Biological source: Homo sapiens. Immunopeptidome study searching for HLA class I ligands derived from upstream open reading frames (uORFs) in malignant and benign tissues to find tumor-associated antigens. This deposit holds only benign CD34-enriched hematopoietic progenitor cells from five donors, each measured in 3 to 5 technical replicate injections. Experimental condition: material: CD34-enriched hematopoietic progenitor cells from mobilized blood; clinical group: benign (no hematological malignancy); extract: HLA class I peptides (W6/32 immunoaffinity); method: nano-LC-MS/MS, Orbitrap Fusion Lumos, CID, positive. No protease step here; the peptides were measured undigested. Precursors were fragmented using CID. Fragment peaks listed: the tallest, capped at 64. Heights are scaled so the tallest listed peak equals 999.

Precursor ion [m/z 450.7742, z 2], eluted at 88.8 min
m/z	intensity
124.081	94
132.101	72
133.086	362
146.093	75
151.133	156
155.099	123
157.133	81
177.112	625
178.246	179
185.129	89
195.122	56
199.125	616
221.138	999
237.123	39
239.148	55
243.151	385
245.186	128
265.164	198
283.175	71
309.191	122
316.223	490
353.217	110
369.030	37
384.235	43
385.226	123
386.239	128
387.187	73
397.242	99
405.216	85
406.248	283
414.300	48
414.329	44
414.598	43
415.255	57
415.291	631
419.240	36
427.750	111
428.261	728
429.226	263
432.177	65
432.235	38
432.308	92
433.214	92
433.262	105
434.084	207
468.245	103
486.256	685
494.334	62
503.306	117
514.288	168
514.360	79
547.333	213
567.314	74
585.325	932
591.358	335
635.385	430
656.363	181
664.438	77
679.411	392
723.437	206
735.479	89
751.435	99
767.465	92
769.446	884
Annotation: y1 +L = 132.101 | y2 +L = 245.186 | y3 +A = 316.223 | y4 +V = 415.291 | y5 +V = 514.360 | b4 = 387.187 | b5 +V = 486.256 | b6 +V = 585.325 | b7 +A = 656.363 | b8 +L = 769.446 | b5-H2O = 468.245 | b6-H2O = 567.314 | b8-H2O = 751.435
Top hit: GLDTVVALL (probable)
Mods: none; Precursor error: +1.2 ppm; Cleavages seen: 5 of 8; From protein: Mitochondrial-processing peptidase subunit alpha (PMPCA, Q10713); Location: 159-167; Protein's organism: Homo sapiens